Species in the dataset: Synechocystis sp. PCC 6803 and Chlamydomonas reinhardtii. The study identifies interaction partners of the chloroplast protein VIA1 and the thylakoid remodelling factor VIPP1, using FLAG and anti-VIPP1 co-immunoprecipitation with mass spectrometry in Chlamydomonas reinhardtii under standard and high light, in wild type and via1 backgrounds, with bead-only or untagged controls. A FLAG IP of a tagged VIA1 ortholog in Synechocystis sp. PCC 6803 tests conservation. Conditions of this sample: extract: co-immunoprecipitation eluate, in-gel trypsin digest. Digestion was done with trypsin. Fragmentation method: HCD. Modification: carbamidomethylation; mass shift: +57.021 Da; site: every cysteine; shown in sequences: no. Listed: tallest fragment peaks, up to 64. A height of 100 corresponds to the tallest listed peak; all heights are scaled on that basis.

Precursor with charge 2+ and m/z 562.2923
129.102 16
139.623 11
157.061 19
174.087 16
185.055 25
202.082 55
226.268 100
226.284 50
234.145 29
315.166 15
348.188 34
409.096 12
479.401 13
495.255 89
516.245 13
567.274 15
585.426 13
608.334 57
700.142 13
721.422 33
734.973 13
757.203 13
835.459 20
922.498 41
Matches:
1. SNSNLIFNSK [confident]
Modifications: none
Cleavages seen: 7 of 9
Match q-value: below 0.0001
From protein: DNA-directed RNA polymerase subunit beta'' (rpoC2, Q7PCJ6)
Location: 1958-1967
Precursor neutral mass: 1122.570 Da
Ion assignments:
129.102 16 y1-18
139.623 11 unassigned
157.061 19 unassigned
174.087 16 a2
185.055 25 b2-17
202.082 55 b2
226.268 100 unassigned
226.284 50 unassigned
234.145 29 y2
315.166 15 internal-SNL
348.188 34 y3
409.096 12 unassigned
479.401 13 unassigned
495.255 89 y4
516.245 13 b5
567.274 15 unassigned
585.426 13 unassigned
608.334 57 y5
700.142 13 unassigned
721.422 33 y6
734.973 13 unassigned
757.203 13 unassigned
835.459 20 y7
922.498 41 y8